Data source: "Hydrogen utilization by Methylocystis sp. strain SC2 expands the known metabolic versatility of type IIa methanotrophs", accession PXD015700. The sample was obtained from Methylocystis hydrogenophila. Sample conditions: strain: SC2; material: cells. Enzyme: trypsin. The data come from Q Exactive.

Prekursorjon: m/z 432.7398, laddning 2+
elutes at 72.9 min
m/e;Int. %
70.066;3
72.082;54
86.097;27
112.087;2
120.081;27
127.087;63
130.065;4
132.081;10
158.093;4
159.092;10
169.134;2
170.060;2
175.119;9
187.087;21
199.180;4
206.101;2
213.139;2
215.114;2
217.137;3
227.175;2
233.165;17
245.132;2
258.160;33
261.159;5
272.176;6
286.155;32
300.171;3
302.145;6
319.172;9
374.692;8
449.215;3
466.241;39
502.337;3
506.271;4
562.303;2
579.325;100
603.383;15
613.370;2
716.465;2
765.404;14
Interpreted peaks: 72.082 (V immonium), 86.097 (L/I immonium), 112.087 (R-NH3 immonium), 120.081 (F immonium), 158.093 (y_1-NH3), 159.092 (W immonium), 175.119 (y_1), 215.114 (y_2-NH3), 233.165 (int LF-CO), 258.160 (a_2), 261.159 (int LF), 272.176 (int WL-CO), 286.155 (b_2), 300.171 (int WL), 302.145 (y_3-NH3), 319.172 (y_3), 374.692 (y_6-NH3(2+)), 449.215 (y_4-NH3), 466.241 (y_4), 562.303 (y_5-NH3), 579.325 (y_5), 765.404 (y_6)
Rank 1: VWLFSGR
Assignment confidence: secure, 99%
Close rivals: none in contention
Mods: none
Chemical formula: C42H61N11O9
Theoretical neutral mass: 863.4654 Da
Mass error: -0.4 ppm
Bond coverage: 5 of 6
Precursor neutral mass: 863.465 Da
Order not fixed by the main ion series: S5-G6